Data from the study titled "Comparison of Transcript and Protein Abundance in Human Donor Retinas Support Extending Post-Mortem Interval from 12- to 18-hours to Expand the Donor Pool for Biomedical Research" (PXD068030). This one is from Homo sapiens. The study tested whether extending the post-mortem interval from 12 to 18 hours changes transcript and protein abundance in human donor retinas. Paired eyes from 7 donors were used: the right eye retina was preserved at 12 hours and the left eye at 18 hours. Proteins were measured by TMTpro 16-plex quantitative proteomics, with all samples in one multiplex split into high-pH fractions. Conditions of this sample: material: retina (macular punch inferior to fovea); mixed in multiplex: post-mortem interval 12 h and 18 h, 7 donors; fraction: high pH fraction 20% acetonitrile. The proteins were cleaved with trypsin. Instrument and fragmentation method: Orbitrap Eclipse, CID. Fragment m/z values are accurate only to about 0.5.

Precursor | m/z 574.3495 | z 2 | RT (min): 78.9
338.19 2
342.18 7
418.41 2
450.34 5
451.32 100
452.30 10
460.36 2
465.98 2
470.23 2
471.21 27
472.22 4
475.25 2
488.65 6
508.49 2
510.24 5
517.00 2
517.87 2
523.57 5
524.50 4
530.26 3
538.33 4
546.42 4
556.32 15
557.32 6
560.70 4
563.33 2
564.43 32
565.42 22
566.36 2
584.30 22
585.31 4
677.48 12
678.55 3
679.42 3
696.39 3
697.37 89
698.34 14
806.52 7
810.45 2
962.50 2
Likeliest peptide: (tmtpro)-HAALLYR, 75%
Measured neutral mass: 1146.684 Da
Peak labels: y2 338.19 | y3 451.32 | y4 564.43 | b3 584.30 | b4 697.37 | b5 810.45 | b4-H2O 679.42 | a3 556.32 | y3 iso1 452.30 | b3 iso1 585.31 | b4 iso1 698.34